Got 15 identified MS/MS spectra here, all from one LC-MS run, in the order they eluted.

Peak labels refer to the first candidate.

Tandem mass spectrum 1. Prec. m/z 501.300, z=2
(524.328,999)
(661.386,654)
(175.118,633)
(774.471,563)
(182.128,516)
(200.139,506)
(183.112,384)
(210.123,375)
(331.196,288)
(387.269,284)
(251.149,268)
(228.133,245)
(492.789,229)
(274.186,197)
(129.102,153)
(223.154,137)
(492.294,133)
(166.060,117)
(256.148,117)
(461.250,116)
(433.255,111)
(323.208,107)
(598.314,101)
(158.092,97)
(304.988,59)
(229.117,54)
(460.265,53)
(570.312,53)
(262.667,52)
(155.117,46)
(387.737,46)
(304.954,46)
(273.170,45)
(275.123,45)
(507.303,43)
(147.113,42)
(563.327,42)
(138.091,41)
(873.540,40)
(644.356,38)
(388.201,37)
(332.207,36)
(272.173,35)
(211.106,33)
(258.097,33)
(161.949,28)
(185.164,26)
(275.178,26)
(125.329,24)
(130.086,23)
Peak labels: 158.09 [y1-NH3], 175.12 [y1], 200.14 [a2], 210.12 [b2-H2O], 211.11 [b2-NH3], 223.15 [internal IH-CO], 228.13 [b2], 251.15 [internal IH], 262.67 [y4^2+], 274.19 [y2], 275.12 [internal HH], 323.21 [b3-H2O], 331.20 [y5^2+], 387.27 [y3], 387.74 [y6^2+], 460.27 [b4-H2O], 461.25 [b4-NH3], 492.29 [parent-H2O^2+], 492.79 [parent-NH3^2+], 507.30 [y4-NH3], 524.33 [y4], 644.36 [y5-NH3], 661.39 [y5], 774.47 [y6], 873.54 [y7]
Peptide matches: {"QVIHHLVR": 0.99}
Mods: none
Chemical formula: C45H76N16O10
Calculated mass: 1000.5930 Da

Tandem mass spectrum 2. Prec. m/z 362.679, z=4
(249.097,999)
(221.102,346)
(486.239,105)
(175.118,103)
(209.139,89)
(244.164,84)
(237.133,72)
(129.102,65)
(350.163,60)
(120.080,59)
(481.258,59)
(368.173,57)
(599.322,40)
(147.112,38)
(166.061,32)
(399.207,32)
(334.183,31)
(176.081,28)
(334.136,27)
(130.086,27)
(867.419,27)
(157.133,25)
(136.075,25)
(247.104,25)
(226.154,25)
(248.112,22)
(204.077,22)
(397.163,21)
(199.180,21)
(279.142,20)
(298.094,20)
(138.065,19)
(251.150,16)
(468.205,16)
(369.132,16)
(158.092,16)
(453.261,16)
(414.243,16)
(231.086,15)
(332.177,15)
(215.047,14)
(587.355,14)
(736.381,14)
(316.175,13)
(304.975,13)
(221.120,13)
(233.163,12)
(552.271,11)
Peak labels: 157.13 [a2], 158.09 [y1-NH3], 175.12 [y1], 399.21 [y3], 486.24 [y4], 552.27 [y9^2+], 599.32 [y5], 736.38 [y6], 867.42 [y7]
Peptide matches: {"LAC[+57.0215]HVMHLSSHR": 0.90}
Mods: carbamidomethylation on C3
Chemical formula: C60H98N22O16S2
Calculated mass: 1446.6973 Da

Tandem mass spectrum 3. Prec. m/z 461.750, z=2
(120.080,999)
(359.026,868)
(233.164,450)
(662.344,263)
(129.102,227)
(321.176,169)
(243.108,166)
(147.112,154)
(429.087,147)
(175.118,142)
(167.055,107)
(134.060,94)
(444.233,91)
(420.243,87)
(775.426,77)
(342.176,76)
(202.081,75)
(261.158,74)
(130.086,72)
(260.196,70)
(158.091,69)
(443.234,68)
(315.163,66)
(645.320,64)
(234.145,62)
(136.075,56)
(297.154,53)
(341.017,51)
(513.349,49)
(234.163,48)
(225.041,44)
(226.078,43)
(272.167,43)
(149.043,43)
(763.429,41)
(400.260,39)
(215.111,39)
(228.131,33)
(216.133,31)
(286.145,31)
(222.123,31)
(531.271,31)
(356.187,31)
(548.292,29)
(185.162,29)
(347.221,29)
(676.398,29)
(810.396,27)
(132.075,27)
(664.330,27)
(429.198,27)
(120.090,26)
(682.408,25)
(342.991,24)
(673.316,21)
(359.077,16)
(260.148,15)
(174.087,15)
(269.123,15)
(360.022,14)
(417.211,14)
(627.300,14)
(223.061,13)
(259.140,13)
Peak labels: 120.08 [imm F], 129.10 [y1-H2O], 130.09 [y1-NH3], 147.11 [y1], 215.11 [internal NQ-CO], 216.13 [y2-H2O], 233.16 [a2], 234.15 [y2], 243.11 [internal NQ], 261.16 [b2], 297.15 [internal QVS-H2O], 315.16 [internal QVS], 321.18 [y3], 342.18 [internal NQV], 420.24 [y4], 531.27 [y5-NH3], 645.32 [y6-NH3], 662.34 [y6], 775.43 [y7]
Peptide matches: {"FLNQVSSK": 0.99}
Mods: none
Chemical formula: C41H67N11O13
Calculated mass: 921.4920 Da

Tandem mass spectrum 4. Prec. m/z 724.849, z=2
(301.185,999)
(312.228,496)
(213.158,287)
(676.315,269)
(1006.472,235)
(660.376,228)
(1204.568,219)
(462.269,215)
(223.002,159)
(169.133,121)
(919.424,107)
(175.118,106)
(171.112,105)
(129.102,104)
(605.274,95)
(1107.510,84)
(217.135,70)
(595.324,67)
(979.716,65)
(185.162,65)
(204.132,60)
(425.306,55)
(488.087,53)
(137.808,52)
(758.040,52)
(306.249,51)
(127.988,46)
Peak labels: 175.12 [y1], 217.14 [a2], 605.27 [y6], 676.32 [y7], 919.42 [y10], 1006.47 [y11], 1107.51 [y12], 1204.57 [y13]
Peptide matches: {"LMPTSSGVAGAC[+57.0215]AAR": 0.99}
Mods: carbamidomethylation on C12
Chemical formula: C58H101N19O20S2
Calculated mass: 1447.6912 Da

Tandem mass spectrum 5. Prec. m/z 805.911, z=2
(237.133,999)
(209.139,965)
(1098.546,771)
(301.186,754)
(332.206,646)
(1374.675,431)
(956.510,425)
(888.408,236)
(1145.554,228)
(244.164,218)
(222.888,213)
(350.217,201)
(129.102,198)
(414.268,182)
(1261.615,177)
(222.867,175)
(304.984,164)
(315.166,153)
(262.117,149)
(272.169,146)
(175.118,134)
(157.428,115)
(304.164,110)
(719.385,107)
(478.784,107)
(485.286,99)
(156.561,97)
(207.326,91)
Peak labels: 175.12 [y1], 209.14 [a2], 237.13 [b2], 332.21 [b3-H2O], 350.22 [b3], 888.41 [y7], 1098.55 [y9], 1261.62 [y10], 1374.68 [y11]
Peptide matches: {"HVIYPIPVHC[+57.0215]YGR": 0.90}
Mods: carbamidomethylation on C10
Chemical formula: C75H111N21O17S
Calculated mass: 1609.8188 Da

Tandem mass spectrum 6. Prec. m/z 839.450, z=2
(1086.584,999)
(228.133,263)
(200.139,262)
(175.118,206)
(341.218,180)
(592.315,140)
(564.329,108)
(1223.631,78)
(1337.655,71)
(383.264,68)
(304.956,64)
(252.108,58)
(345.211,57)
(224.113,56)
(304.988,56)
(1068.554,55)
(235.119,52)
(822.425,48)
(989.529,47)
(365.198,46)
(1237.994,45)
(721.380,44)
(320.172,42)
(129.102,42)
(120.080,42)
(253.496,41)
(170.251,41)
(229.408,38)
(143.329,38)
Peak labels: 175.12 [y1], 200.14 [a2], 224.11 [internal NH-CO], 228.13 [b2], 235.12 [internal HP], 252.11 [internal NH], 341.22 [b3], 592.32 [b5], 989.53 [y10], 1068.55 [y11-H2O], 1086.58 [y11], 1223.63 [y12]
Peptide matches: {"NLLNHPTANSGASILR": 0.90}
Mods: none
Chemical formula: C71H120N24O23
Calculated mass: 1676.8958 Da

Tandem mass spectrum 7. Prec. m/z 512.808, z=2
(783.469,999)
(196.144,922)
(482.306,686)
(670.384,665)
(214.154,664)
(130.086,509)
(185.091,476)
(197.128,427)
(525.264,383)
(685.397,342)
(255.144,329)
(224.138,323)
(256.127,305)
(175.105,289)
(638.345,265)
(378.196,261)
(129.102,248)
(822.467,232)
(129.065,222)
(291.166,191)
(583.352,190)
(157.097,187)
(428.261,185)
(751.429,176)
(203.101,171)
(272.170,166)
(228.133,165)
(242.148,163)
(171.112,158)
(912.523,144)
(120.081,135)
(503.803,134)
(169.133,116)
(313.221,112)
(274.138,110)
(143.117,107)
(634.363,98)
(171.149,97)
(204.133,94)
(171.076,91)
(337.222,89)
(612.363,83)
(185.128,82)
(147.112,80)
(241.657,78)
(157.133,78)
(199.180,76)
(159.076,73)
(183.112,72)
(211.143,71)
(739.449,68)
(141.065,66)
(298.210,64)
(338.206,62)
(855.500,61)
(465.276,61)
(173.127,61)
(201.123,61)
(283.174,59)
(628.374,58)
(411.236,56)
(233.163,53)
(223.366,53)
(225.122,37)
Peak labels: 214.15 [a2], 224.14 [b2-H2O], 225.12 [b2-NH3], 241.66 [y4^2+], 242.15 [b2], 255.14 [y2-NH3], 272.17 [y2], 283.17 [y5-H2O^2+], 337.22 [b3-H2O], 338.21 [b3-NH3], 465.28 [y4-NH3], 482.31 [y4], 503.80 [parent-H2O^2+], 583.35 [y5], 670.38 [y6], 783.47 [y7]
Peptide matches: {"QILSTPLPR": 0.99}
Mods: none
Chemical formula: C46H81N13O13
Calculated mass: 1023.6077 Da
Likely interfering peptide: TTALIFSSGK (2+), giving 147.11 [y1], 203.10 [b2], 204.13 [y2], 274.14 [b3], 291.17 [y3], 378.20 [y4], 525.26 [y5], 638.35 [y6], 751.43 [y7], 822.47 [y8]

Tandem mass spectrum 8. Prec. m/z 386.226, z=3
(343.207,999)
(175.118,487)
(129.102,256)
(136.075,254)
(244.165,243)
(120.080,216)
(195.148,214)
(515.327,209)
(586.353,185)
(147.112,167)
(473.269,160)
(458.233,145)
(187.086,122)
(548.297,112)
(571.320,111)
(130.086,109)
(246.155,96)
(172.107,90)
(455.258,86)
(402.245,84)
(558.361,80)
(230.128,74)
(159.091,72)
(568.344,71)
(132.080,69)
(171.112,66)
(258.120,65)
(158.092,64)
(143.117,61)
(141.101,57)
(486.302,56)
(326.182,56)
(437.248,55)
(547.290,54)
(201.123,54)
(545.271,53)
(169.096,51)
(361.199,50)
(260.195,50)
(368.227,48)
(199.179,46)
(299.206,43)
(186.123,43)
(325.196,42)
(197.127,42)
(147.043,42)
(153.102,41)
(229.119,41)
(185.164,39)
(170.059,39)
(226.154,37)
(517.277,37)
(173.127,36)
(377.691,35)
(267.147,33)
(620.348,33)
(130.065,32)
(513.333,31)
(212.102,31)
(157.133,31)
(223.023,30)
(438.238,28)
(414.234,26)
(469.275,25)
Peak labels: 141.10 [b3-H2O^2+], 143.12 [internal GL-CO], 158.09 [y1-NH3], 169.10 [b2-NH3], 171.11 [internal GL], 172.11 [y3^2+], 173.13 [internal LS-CO], 175.12 [y1], 186.12 [b2], 201.12 [internal LS], 229.12 [internal LD], 246.16 [y2], 299.21 [b3], 325.20 [y3-H2O], 326.18 [y3-NH3], 343.21 [y3], 368.23 [b4-H2O], 455.26 [b5-H2O], 458.23 [y4], 473.27 [b5], 558.36 [a6], 568.34 [b6-H2O], 571.32 [y5], 586.35 [b6]
Peptide matches: {"KGLSSILDPAR": 0.99}
Mods: none
Chemical formula: C50H89N15O16
Calculated mass: 1155.6612 Da

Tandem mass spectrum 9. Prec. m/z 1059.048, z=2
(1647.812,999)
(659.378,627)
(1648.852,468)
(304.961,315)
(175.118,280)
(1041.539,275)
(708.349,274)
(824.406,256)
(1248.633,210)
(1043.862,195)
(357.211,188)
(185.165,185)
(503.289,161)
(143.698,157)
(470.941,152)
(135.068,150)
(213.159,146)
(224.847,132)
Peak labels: 175.12 [y1], 185.17 [a2], 213.16 [b2], 357.21 [b4], 503.29 [y4], 659.38 [y6], 824.41 [y15^2+], 1248.63 [y11], 1647.81 [y15]
Peptide matches: {"VLGSLPSSQC[+57.0215]TQSIGVTQVR": 0.90}
Mods: carbamidomethylation on C10
Chemical formula: C88H153N27O31S
Calculated mass: 2116.0947 Da

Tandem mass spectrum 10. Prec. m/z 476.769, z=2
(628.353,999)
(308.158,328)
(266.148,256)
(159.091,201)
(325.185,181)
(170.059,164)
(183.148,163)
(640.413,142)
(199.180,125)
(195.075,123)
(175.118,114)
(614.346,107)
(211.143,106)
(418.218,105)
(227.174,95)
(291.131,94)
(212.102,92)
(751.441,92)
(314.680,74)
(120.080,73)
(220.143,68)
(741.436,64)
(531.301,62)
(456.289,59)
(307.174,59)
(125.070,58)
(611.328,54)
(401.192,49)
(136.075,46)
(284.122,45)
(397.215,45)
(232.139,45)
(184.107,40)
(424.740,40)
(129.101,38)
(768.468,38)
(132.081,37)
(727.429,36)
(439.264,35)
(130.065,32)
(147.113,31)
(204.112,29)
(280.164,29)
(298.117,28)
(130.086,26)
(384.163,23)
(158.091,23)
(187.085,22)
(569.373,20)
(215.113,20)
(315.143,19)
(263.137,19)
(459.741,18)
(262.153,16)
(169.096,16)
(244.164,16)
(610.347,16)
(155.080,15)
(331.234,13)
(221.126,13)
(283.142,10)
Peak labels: 158.09 [y1-NH3], 159.09 [imm W], 175.12 [y1], 183.15 [internal PI-CO], 184.11 [a2], 195.08 [b2-NH3], 211.14 [internal PI], 212.10 [b2], 215.11 [y2-NH3], 232.14 [y2], 307.17 [b3-H2O], 308.16 [b3-NH3], 314.68 [y5^2+], 325.19 [b3], 401.19 [y3-NH3], 418.22 [y3], 531.30 [y4], 611.33 [y5-NH3], 628.35 [y5], 741.44 [y6]
Peptide matches: {"NPIPLWGR": 0.99}
Mods: none
Chemical formula: C45H69N13O10
Calculated mass: 951.5290 Da

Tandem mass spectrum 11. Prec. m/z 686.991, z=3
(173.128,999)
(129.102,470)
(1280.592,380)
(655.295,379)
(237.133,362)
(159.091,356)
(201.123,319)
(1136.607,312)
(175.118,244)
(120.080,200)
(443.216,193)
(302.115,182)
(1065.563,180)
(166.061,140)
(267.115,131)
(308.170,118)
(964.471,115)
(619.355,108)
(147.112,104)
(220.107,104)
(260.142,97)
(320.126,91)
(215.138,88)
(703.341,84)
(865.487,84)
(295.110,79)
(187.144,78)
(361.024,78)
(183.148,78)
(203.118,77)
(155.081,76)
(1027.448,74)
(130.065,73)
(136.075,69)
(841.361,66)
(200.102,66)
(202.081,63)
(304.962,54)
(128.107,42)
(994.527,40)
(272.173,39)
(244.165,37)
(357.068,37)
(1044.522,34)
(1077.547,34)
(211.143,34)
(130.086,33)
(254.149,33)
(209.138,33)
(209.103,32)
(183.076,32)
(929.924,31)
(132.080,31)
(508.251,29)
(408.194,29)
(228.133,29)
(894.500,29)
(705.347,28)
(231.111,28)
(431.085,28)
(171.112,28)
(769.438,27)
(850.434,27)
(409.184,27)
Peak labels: 155.08 [internal PG], 159.09 [imm W], 173.13 [a2], 175.12 [y1], 201.12 [b2], 254.15 [internal PGV], 260.14 [internal MK], 302.12 [internal MST-H2O], 320.13 [internal MST], 443.22 [y3], 508.25 [b10-NH3^2+], 655.30 [y5], 929.92 [y15^2+], 1027.45 [y7], 1280.59 [y10]
Peptide matches: {"TVMSTMKPGVWWPDMHR": 0.90}
Mods: none
Chemical formula: C92H139N25O23S3
Calculated mass: 2057.9638 Da

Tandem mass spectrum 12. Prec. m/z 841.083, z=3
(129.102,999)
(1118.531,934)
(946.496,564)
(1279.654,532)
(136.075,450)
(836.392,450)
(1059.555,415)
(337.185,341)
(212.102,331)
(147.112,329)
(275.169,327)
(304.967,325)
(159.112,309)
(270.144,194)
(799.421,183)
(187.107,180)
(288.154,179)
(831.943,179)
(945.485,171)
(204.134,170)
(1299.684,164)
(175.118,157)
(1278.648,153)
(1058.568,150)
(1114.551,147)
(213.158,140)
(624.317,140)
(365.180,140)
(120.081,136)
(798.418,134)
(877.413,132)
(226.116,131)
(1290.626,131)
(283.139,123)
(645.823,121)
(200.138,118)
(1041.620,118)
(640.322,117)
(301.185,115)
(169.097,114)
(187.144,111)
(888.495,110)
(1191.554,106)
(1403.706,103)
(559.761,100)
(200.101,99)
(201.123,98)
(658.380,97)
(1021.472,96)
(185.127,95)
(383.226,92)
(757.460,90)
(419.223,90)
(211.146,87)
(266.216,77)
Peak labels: 120.08 [b2-H2O^2+], 129.10 [y1-H2O], 136.08 [imm Y], 147.11 [y1], 283.14 [internal PNA], 559.76 [y10^2+], 624.32 [y5], 645.82 [b12^2+], 836.39 [y7], 877.41 [b8], 1021.47 [y9], 1114.55 [b21^2+], 1118.53 [y10], 1191.55 [b11], 1290.63 [b12], 1403.71 [b13]
Peptide matches: {"KQTAGNYNLSNVLPNAPDMAQFK": 0.90}
Mods: none
Chemical formula: C110H173N31O35S
Calculated mass: 2520.2431 Da

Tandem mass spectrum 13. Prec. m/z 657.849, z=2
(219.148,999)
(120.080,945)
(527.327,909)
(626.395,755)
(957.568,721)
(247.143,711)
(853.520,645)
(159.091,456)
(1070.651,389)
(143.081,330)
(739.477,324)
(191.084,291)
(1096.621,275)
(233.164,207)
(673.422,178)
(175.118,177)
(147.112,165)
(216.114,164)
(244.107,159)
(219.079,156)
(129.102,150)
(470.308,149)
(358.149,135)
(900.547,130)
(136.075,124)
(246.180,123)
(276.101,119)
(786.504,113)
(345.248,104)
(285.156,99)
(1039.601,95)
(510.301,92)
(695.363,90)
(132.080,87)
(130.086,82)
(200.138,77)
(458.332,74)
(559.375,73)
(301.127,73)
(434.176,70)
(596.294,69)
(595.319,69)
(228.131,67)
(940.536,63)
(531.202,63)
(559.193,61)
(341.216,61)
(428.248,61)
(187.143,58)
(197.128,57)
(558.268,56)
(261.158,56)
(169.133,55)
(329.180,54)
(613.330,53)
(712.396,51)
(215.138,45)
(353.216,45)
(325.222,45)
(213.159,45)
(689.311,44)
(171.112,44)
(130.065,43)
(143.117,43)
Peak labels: 159.09 [imm W], 175.12 [y1], 191.08 [a2], 219.08 [b2], 276.10 [b3], 353.22 [internal VGPV], 358.15 [internal GWN], 470.31 [y4], 510.30 [y5-NH3], 527.33 [y5], 559.19 [b5-NH3], 626.40 [y6], 689.31 [b6], 739.48 [y7], 853.52 [y8], 1039.60 [y9], 1096.62 [y10]
Peptide matches: {"SMGWNLVGPVVR": 0.99}
Mods: none
Chemical formula: C59H95N17O15S
Calculated mass: 1313.6914 Da

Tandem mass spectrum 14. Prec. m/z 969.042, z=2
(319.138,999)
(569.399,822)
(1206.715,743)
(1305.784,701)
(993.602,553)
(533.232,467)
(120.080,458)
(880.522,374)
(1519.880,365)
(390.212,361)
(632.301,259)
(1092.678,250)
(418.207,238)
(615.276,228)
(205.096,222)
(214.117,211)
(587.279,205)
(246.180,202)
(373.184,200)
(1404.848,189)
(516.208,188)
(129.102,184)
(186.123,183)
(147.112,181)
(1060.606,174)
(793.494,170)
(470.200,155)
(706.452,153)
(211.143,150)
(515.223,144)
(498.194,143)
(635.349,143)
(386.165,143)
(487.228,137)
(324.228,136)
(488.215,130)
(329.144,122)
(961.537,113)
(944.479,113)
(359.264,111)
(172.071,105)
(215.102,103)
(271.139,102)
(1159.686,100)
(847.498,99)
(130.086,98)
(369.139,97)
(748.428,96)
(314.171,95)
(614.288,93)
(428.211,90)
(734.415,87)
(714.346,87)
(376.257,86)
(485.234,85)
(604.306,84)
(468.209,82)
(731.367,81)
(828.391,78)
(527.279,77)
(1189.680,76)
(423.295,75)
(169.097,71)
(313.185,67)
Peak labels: 120.08 [imm F], 129.10 [y1-H2O], 130.09 [y1-NH3], 147.11 [y1], 172.07 [internal GN], 186.12 [internal NV-CO], 205.10 [b2], 211.14 [internal PL], 214.12 [internal NV], 215.10 [internal VD], 246.18 [y2], 271.14 [internal GNV], 313.19 [internal VVN], 314.17 [internal VDV], 319.14 [b3], 324.23 [internal PLI], 329.14 [internal NVD], 359.26 [y3], 386.17 [internal GNVD], 390.21 [a4], 418.21 [b4], 423.30 [internal PLIV], 428.21 [internal NVDV], 515.22 [b5-H2O], 516.21 [b5-NH3], 533.23 [b5], 569.40 [y5], 604.31 [a6], 614.29 [b6-H2O], 615.28 [b6-NH3], 632.30 [b6], 706.45 [y6], 714.35 [b7-NH3], 731.37 [b7], 793.49 [y7], 828.39 [b8-NH3], 880.52 [y8], 944.48 [b9], 993.60 [y9], 1092.68 [y10], 1189.68 [y11-NH3], 1206.72 [y11], 1305.78 [y12], 1404.85 [y13], 1519.88 [y14]
Peptide matches: {"FGNVDVVNVLSSHPLIVK": 0.99}
Mods: none
Chemical formula: C89H145N23O25
Calculated mass: 1936.0782 Da

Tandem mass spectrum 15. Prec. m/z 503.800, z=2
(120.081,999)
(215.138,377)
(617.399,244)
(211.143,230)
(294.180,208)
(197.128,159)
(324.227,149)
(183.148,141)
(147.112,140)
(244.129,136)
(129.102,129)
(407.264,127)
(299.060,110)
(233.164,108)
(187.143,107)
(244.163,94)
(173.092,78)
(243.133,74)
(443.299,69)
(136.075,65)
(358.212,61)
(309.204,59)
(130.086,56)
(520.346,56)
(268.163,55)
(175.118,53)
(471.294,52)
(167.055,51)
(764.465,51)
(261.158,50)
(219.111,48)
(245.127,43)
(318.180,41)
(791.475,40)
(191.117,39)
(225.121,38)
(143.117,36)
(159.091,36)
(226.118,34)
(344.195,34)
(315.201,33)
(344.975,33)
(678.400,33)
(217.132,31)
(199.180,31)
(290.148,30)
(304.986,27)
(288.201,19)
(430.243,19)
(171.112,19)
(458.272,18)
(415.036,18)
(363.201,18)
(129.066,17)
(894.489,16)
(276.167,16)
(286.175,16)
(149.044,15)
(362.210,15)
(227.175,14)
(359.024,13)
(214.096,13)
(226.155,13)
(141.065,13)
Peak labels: 120.08 [imm F], 129.10 [y1-H2O], 130.09 [y1-NH3], 147.11 [y1], 183.15 [internal PL-CO], 199.18 [internal LL-CO], 211.14 [internal PL], 215.14 [a2], 217.13 [internal FP-CO], 225.12 [b2-H2O], 227.18 [internal LL], 233.16 [internal LF-CO], 243.13 [b2], 245.13 [internal FP], 261.16 [internal LF], 276.17 [y2-H2O], 294.18 [y2], 309.20 [y5^2+], 324.23 [internal PLL], 358.21 [internal LFP], 362.21 [a3], 407.26 [y3], 471.29 [internal LFPL], 520.35 [y4], 617.40 [y5], 764.47 [y6]
Peptide matches: {"ELFPLLFK": 0.99}
Mods: none
Chemical formula: C52H79N9O11
Calculated mass: 1005.5899 Da

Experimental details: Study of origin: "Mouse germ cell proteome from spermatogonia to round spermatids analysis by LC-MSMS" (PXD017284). Sample: Mus musculus. Recorded for this sample: material: male germ cells; fraction: fraction 5. For digestion, trypsin was used. Run on Q Exactive HF, fragmented with HCD.